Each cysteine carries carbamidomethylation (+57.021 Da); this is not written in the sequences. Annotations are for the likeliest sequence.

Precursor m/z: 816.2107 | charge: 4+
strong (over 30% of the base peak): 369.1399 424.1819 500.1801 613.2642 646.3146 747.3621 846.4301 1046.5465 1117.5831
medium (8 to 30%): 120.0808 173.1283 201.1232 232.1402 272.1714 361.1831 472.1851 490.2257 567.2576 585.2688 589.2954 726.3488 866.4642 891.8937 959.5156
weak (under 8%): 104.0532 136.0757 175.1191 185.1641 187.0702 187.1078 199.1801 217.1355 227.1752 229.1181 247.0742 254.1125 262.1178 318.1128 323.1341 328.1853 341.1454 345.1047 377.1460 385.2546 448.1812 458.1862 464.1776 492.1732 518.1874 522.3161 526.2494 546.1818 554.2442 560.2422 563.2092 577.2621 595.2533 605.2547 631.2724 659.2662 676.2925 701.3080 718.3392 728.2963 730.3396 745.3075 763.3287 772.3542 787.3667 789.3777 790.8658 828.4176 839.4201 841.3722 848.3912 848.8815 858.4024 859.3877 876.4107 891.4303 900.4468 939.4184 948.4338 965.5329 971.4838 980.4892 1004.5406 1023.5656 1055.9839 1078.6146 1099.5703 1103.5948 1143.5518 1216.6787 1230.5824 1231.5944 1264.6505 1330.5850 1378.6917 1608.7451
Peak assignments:
m/z 104.0532: immonium M
m/z 120.0808: immonium F
m/z 175.1191: y1
m/z 866.4642: y8
m/z 965.5329: y9
m/z 1004.5406: b8
m/z 1023.5656: y19^2
m/z 1078.6146: y10
m/z 1103.5948: b9
m/z 1216.6787: b10
Proposed sequence: RLCQVSFLVLPGLCILSNILVPHGMGVLR 90%
Modifications: only the fixed ones
Calculated mass: 3260.8076 Da
Precursor mass error: +1.9 ppm
Backbone bonds with an ion: 7 of 28
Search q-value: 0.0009
From protein: Solute carrier family 22 (organic anion/cation transporter), member 12 (Slc22a12, A0A0R4J1I9)
Protein positions: 406-434
Organism: Mus musculus
Neutral mass: 3260.814 Da
Residues the ladder does not order: R1-L8, P11-I19, P22-L28
Likely interfering peptide: SLIDMYSEVLDVLSDYDASYNTQDHLPR, 4+, precursor 815.63. Ions: b2 201.1232, y2 272.1714, y3 385.2546, y4 522.3161, y8 980.4892, y9 1143.5518, y10 1230.5824

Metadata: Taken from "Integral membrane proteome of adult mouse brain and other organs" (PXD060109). Material from Mus musculus was analysed. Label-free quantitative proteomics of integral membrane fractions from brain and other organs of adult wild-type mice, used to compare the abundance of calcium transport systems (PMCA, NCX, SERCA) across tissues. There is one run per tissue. Recorded for this sample: genotype: wild type; material: kidney; extract: integral membrane fraction (carbonate-extracted); time: adult. Proteolysis was carried out with trypsin.